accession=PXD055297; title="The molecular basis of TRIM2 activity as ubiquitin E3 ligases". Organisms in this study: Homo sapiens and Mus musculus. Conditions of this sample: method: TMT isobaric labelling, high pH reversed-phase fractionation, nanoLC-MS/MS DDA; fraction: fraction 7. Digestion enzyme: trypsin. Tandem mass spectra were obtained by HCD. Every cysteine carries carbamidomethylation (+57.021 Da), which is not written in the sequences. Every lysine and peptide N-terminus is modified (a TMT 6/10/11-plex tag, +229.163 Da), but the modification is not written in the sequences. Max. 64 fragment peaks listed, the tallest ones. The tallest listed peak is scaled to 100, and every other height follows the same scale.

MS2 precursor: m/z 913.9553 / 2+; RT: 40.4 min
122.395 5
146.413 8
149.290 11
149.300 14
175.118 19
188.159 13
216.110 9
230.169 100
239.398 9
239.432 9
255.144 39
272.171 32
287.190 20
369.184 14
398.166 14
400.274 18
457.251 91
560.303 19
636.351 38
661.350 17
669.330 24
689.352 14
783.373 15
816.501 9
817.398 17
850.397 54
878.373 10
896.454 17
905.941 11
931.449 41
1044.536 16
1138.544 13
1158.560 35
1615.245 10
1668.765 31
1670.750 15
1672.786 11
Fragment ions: y1 +R 175.12 | y2 +P 272.17 | y4 +AN 457.25 | y6 +PD 669.33 | y7 +N 783.37 | y8 +L 896.45 | y10 +QN 1138.54 | b1 +G 287.19 | b2 +L 400.27 | b3 +C 560.30 | b4 +E 689.35 | b5 +Q 817.40 | b6 +N 931.45 | b7 +L 1044.54 | b8 +N 1158.56 | y2-NH3 255.14 | y3-NH3 369.18 | a4 661.35 | int NPDA 398.17 | whole tag 230.17
Rank 1: GLCEQNLNPDANPR
P(correct): 0.99
Alternative assignments: none close
Modified residues: only the fixed ones | Elemental formula: C72[13C]4H124N23[15N]O26S | Monoisotopic mass: 1825.8944 Da | Precursor mass error: +0.9 ppm | Intensity explained: 68% | Cleavages seen: 11 of 13 | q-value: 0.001 | Neutral mass: 1825.896 Da